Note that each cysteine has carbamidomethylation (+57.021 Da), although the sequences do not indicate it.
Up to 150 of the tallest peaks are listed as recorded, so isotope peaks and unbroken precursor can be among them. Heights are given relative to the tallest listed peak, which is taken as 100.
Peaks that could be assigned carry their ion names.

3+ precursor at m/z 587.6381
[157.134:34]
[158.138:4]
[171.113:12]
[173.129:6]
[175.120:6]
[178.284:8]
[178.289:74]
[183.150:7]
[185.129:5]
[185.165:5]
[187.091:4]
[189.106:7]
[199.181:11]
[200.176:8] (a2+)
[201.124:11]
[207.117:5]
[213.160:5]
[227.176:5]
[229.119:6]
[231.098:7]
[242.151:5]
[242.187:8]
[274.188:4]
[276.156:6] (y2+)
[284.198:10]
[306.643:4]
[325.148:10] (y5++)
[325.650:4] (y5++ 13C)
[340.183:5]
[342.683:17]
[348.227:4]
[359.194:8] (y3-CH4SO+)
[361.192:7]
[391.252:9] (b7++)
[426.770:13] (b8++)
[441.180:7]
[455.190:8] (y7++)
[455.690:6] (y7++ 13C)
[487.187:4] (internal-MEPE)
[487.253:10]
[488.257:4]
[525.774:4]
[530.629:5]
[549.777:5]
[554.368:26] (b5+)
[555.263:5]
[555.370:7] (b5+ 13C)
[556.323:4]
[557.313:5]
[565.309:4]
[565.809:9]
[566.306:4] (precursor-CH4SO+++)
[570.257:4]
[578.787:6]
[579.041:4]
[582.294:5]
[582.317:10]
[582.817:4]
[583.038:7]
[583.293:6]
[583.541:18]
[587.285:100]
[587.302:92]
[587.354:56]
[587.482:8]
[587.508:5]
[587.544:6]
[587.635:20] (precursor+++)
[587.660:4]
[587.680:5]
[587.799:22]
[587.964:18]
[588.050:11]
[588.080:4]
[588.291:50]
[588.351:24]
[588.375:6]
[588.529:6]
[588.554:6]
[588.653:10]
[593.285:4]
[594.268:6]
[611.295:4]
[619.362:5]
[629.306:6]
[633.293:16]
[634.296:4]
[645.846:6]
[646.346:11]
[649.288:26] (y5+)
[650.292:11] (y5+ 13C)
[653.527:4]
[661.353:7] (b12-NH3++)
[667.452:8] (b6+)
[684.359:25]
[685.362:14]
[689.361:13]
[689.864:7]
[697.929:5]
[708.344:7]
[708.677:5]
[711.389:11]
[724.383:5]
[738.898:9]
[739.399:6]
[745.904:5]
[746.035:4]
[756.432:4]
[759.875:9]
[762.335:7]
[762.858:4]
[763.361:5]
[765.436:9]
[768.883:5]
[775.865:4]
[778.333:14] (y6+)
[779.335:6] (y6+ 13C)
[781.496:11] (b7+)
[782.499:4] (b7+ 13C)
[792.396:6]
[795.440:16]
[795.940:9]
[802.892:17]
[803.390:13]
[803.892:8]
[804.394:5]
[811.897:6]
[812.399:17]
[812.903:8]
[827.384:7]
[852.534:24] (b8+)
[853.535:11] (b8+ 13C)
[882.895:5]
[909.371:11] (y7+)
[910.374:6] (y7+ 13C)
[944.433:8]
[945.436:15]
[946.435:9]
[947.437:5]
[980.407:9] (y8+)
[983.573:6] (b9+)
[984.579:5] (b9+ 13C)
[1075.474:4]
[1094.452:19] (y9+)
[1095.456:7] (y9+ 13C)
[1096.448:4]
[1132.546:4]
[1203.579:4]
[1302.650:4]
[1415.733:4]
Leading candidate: KVVNIINAMEPEM[Oxidation]EK
Confidence: very high
Also possible: none
Elemental formula: C75H129N19O25S2
Monoisotopic mass: 1759.8848 Da
Precursor error: +4.3 ppm
Intensity explained: 20%
Bond coverage: 7 of 14
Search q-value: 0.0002
Source protein: Protein translocase subunit SecA (secA, Q8X996)
Measured neutral mass: 1759.892 Da
Residues whose order the peaks leave open: K1-I5, P11-M13, E14-K15

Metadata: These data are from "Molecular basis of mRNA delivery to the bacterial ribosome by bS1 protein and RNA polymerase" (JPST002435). The biological material was derived from Escherichia coli. Conditions of this sample: fraction: peptide SEC fraction 9. Cleaved with trypsin. How were the spectra acquired? On Orbitrap Fusion Lumos, using HCD.